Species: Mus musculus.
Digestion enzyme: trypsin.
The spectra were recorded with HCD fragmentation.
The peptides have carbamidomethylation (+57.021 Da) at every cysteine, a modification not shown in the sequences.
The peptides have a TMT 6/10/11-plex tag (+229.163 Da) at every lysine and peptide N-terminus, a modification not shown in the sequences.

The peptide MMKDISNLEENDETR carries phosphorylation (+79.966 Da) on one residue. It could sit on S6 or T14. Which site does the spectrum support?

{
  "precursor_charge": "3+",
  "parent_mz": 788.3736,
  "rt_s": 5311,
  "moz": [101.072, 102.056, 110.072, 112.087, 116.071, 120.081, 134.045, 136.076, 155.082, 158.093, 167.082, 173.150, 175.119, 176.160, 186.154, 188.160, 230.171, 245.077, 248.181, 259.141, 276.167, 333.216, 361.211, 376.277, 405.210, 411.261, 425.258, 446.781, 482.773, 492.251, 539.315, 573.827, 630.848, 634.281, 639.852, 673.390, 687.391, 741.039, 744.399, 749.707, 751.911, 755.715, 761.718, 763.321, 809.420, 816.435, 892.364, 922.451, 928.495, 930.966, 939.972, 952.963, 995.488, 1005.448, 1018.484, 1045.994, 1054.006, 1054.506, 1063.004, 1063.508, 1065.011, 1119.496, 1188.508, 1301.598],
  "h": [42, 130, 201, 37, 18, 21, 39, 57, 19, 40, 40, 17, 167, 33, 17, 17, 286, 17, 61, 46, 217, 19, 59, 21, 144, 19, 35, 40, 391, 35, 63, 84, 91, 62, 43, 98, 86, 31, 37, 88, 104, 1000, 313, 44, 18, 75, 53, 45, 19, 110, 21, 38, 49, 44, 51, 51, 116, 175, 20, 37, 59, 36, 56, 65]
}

Compatible with y2+ at 276.167, y3+ at 405.210 and y5+ at 634.281: S6. Not compatible: T14. Modification site S6, peptide MMKDIS[+79.9663]NLEENDETR.

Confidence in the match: 99%
Identified fragments:
175.119: y1+ +R
276.167: y2+ +T
405.210: y3+ +E
634.281: y5+ +ND
763.321: y6+ +E
892.364: y7+ +E
1005.448: y8+ +L
1119.496: y9+ +N
361.211: b1+ +M
492.251: b2+ +M
425.258: b3++ +K
482.773: b4++ +D
539.315: b5++ +I
158.093: y1-NH3+
259.141: y2-NH3+
1188.508: y10-H3PO4+
1301.598: y11-H3PO4+
952.963: y14-H3PO4++
573.827: b6-H3PO4++
630.848: b7-H3PO4++
687.391: b8-H3PO4++
751.911: b9-H3PO4++
816.435: b10-H3PO4++
930.966: b12-H3PO4++
995.488: b13-H3PO4++
333.216: a1+
755.715: precursor-H3PO4+++
245.077: int DE
102.056: Imm-E
112.087: Imm-R-NH3
230.171: whole tag